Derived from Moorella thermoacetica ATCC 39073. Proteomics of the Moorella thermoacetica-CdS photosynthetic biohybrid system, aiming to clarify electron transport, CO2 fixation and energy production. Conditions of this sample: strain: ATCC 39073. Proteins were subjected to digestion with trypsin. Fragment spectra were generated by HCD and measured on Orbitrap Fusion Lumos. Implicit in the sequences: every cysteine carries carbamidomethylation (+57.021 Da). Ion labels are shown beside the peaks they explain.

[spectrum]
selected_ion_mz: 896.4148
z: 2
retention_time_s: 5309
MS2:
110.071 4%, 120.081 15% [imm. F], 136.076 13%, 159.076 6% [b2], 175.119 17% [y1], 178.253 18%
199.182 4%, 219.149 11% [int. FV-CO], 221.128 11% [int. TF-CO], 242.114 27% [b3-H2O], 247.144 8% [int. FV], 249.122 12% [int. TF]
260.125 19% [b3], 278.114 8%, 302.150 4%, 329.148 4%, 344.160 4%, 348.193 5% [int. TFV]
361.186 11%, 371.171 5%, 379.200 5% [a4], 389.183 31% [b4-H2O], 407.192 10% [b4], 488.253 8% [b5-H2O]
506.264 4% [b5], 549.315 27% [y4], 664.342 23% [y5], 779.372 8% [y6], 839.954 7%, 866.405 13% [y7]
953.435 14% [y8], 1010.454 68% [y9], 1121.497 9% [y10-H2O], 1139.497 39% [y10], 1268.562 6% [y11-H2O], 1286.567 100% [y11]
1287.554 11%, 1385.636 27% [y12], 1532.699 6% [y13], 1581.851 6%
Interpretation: SATFVFEGSSDDFNIR (very high, 99%)
Elemental formula: C79H114N20O28; Calculated mass: 1790.8111 Da; Precursor mass error: +2.2 ppm; Backbone bonds with an ion: 12 of 15; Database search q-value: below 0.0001; Protein: DUF4352 domain-containing protein (Moth_0486, Q2RL73); Neutral mass: 1790.815 Da; Stretches of unproven order: S1-A2, F13-I15